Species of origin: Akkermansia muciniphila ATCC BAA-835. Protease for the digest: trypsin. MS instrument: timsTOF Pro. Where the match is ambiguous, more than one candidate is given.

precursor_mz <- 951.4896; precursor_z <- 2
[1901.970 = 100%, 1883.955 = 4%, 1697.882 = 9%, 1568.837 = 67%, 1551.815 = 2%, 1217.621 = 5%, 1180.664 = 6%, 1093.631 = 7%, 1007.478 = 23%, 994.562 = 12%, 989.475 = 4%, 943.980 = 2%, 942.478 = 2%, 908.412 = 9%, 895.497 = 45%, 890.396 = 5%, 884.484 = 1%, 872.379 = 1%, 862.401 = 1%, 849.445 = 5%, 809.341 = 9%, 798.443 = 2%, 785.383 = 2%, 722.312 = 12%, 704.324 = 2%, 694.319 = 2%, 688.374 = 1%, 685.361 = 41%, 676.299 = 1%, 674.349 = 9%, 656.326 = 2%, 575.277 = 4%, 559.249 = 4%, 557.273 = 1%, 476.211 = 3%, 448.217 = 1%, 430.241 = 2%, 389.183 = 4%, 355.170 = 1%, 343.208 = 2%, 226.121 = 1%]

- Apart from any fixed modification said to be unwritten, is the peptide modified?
  None.

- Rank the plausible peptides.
  - GFEPQYSVVPIPGTSPAR	99%

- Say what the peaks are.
  y3 +PAR (343.208), y4 +S (430.241), y7 +PGT (685.361), y8 +I (798.443), y9 +P (895.497), y10 +V (994.562), y11 +V (1093.631), y12 +S (1180.664), y15 +PQY (1568.837), y16 +E (1697.882), y16 2+ (849.445), b5 (559.249), b6 +Y (722.312), b7 +S (809.341), b8 +V (908.412), b9 +V (1007.478), b11 +PI (1217.621), y15-NH3 (1551.815), b8-H2O (890.396), b9-H2O (989.475), a6 (694.319), prec-H2O 2+ (942.478), prec (1901.970), internal-PQY (389.183), internal-PQYS (476.211), internal-PQYSV (575.277), internal-PQYSVV (674.349)

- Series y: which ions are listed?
  y3, y4, y7, y8, y9, y10, y11, y12, y15 and y16.

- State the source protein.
  Disulfide bond chaperones of the HSP33 family-like protein (Amuc_1025, B2UQW6), residues 125 to 142.

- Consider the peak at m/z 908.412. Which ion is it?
  The signal at m/z 908.412 corresponds to b8, namely the first 8 residues (GFEPQYSV), charge 1+.